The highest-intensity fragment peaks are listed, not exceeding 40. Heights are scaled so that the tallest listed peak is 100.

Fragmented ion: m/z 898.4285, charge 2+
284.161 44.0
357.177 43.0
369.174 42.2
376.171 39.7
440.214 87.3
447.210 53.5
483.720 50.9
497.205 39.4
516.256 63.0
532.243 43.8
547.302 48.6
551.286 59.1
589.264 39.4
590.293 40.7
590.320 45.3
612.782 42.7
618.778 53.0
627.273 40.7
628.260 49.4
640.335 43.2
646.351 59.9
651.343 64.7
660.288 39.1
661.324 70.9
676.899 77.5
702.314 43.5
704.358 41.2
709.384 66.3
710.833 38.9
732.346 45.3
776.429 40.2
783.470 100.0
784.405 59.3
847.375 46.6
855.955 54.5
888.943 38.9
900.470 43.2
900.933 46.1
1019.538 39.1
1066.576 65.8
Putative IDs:
1. SSLSSAQADFNQLAELD (85%)
Mods: none
Molecular formula: C75H118N20O31
Error: +8.5 ppm
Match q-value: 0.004
Taxon: Homo sapiens
Peptide ends: one end was not made by the enzyme
What each peak is: 357.177 (b4-H2O); 376.171 (y3); 447.210 (y4); 661.324 (b7); 704.358 (a8); 732.346 (b8); 847.375 (b9)

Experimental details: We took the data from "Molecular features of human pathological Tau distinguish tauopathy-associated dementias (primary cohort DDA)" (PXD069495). Derived from Homo sapiens. Sample conditions: material: cerebral cortex; clinical group: Alzheimer disease; extract: sarkosyl-insoluble fraction. Digestion of the proteins employed trypsin. Instrument of acquisition: timsTOF Pro.